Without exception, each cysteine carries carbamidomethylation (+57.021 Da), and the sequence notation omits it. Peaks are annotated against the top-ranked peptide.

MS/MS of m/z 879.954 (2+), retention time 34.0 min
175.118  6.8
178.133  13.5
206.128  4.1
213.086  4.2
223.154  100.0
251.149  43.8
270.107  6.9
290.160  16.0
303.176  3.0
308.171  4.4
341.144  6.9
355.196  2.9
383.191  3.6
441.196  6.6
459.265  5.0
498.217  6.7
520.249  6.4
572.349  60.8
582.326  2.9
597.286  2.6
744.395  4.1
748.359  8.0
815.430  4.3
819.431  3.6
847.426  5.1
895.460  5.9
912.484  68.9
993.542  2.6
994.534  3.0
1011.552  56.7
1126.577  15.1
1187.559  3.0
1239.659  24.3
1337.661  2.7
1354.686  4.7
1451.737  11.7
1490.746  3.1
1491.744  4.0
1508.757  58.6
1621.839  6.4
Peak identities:
175.12  y1
213.09  int(PD)
223.15  a2
251.15  b2
270.11  int(GPD)
290.16  b3-18
303.18  y3
308.17  b3
341.14  int(PAGD)
383.19  int(IGPD)
441.20  int(PDLD)
459.27  y5
520.25  b5
572.35  y6
744.40  y8
748.36  b7
815.43  y9
819.43  a8
847.43  b8
895.46  y10-17
912.48  y10
993.54  y11-18
994.53  y11-17
1011.55  y11
1126.58  y12
1187.56  b12
1239.66  y13
1337.66  y14-17
1354.69  y14
1451.74  y15
1490.75  y16-18
1491.74  y16-17
1508.76  y16
1621.84  y17
Assignment: HIGPDLDVPAGDIGVGAR [0.99]
Modifications: none | Chemical formula: C76H123N23O25 | Calculated monoisotopic mass: 1757.9060 Da | Protein's organism: Flavobacterium johnsoniae | Precursor neutral mass: 1757.893 Da | Stretches of unproven order: G11-D12, G14-V15, G16-A17

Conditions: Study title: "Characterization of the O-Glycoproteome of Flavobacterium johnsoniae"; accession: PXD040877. The sample comes from Flavobacterium johnsoniae UW101. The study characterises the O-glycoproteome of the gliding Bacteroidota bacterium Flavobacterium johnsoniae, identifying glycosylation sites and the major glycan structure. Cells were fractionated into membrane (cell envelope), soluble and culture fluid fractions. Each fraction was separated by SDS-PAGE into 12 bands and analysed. Sample details: strain: UW101; material: soluble fraction; extract: SDS-PAGE gel bands, trypsin digest. The digesting enzyme was trypsin. Analysis was carried out on Orbitrap Fusion Lumos.